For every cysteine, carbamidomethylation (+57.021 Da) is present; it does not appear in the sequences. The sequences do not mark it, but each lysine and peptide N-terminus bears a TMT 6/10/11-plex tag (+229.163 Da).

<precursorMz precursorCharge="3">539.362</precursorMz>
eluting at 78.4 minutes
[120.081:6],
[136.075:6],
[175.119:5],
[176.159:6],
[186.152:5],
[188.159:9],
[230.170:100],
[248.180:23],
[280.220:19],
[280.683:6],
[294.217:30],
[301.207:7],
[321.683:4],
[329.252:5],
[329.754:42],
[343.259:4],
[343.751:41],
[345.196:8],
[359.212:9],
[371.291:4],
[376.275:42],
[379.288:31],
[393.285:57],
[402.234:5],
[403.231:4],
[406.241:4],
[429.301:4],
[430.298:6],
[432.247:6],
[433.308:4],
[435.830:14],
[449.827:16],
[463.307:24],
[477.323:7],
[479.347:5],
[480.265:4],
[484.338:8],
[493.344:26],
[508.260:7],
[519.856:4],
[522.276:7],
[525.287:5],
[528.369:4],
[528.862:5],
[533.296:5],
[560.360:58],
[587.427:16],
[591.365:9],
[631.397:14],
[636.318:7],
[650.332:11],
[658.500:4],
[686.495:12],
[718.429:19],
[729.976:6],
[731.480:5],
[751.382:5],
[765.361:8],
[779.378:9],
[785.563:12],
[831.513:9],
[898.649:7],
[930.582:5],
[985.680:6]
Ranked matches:
1. KVVISAPSK (0.99)
Chemical formula: C66[13C]12H137N14[15N]3O18; Theoretical neutral mass: 1615.0641 Da; Share of listed intensity explained: 60%; Order not fixed by the main ion series: none
Matched peaks:
y1+	376.275
y2+	463.307
y3+	560.360
y3++	280.683
y4+	631.397
y5+	718.429
y6+	831.513
y7+	930.582
b1+	587.427
b1++	294.217
b2+	686.495
b2++	343.751
b3+	785.563
b3++	393.285
b4+	898.649
b4++	449.827
b5+	985.680
b5++	493.344
b6++	528.862
b5-H2O++	484.338
b6-H2O++	519.856
a2+	658.500
cleaved tag	230.170

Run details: Digestion enzyme: trypsin. Fragmentation: HCD; instrument: Q Exactive.